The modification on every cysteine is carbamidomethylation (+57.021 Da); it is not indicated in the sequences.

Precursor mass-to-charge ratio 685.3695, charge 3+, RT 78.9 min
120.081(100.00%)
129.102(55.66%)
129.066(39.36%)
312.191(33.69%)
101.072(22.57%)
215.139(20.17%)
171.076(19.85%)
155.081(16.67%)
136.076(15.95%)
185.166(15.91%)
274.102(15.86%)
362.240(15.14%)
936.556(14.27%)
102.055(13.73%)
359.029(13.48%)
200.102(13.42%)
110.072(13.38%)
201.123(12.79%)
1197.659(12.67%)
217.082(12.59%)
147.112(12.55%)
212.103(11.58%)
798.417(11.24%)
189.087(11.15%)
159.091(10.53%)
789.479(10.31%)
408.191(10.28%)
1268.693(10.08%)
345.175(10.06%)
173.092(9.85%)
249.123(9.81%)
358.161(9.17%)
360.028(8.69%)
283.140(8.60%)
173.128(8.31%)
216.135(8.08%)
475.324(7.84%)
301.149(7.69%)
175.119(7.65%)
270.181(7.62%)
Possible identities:
1) AGATSEGVLANFFNSLLSKK 0.99
Formula: C92H148N24O29
Error: +1.1 ppm
Explained intensity: 70%
Bond coverage: 10 of 19
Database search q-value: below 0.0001
Protein: Cytoplasmic dynein 1 light intermediate chain 1 (Dync1li1, Q8R1Q8)
Organism: Mus musculus
Observed mass: 2053.087 Da
Assignments:
120.081(100.00%) <immonium F>
129.102(55.66%) <y1-H2O>
129.066(39.36%) <b2>
312.191(33.69%) <?>
101.072(22.57%) <a2>
215.139(20.17%) <?>
171.076(19.85%) <int. TS-H2O>
155.081(16.67%) <int. AT-H2O>
136.076(15.95%) <?>
185.166(15.91%) <?>
274.102(15.86%) <int. SEG>
362.240(15.14%) <y3>
936.556(14.27%) <y8>
102.055(13.73%) <immonium E>
359.029(13.48%) <?>
200.102(13.42%) <b3>
110.072(13.38%) <?>
201.123(12.79%) <int. SL>
1197.659(12.67%) <y10>
217.082(12.59%) <int. SE>
147.112(12.55%) <y1>
212.103(11.58%) <?>
798.417(11.24%) <?>
189.087(11.15%) <int. TS>
159.091(10.53%) <?>
789.479(10.31%) <y7>
408.191(10.28%) <?>
1268.693(10.08%) <y11>
345.175(10.06%) <?>
173.092(9.85%) <int. AT>
249.123(9.81%) <?>
358.161(9.17%) <?>
360.028(8.69%) <?>
283.140(8.60%) <b4-H2O>
173.128(8.31%) <int. SL-CO>
216.135(8.08%) <int. SK>
475.324(7.84%) <y4>
301.149(7.69%) <b4>
175.119(7.65%) <?>
270.181(7.62%) <int. GVL>

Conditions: The sample analysed here came from Mus musculus. The sample: strain: C57BL/6J; material: hippocampus; time: 7 days after status epilepticus induction. The sample was digested using trypsin. Data acquired on Q Exactive.